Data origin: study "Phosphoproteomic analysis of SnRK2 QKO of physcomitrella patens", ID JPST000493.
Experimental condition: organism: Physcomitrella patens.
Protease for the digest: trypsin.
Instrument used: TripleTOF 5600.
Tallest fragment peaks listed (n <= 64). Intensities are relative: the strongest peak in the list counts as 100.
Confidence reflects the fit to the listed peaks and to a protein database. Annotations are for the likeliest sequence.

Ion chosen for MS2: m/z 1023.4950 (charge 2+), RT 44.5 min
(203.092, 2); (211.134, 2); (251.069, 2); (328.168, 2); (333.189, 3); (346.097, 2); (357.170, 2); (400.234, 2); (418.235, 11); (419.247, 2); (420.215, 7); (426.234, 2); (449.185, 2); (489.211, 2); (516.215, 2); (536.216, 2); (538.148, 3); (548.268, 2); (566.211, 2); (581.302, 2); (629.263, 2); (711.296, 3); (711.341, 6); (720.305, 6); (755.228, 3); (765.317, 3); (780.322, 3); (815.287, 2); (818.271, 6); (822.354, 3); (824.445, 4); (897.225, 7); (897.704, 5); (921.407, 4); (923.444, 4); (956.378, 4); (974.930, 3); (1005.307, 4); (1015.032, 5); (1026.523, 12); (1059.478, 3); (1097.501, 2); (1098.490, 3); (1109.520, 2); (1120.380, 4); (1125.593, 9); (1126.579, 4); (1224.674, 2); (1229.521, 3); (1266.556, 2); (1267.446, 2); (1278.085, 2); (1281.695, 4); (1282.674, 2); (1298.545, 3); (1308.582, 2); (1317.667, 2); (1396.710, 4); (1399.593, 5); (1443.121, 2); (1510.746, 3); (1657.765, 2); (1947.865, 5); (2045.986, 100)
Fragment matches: 333.189 [y3], 420.215 [y4], 548.268 [y5], 711.341 [y6], 765.317 [b7], 921.407 [b9], 923.444 [y17^2+], 1026.523 [y9], 1125.593 [y10], 1224.674 [y11], 1281.695 [y12], 1396.710 [y13], 1510.746 [y14], 1657.765 [y15], 2045.986 [parent]
Candidate peptides: {"TVSTM(ox)NDGVVTTLYQSTGR": "99%"}
PTMs: oxidation on M5 | Molecular formula: C84H140N24O33S | Calculated monoisotopic mass: 2044.9735 Da | Matched intensity: 53% | Bonds covered: 12 of 18 | Observed mass: 2044.975 Da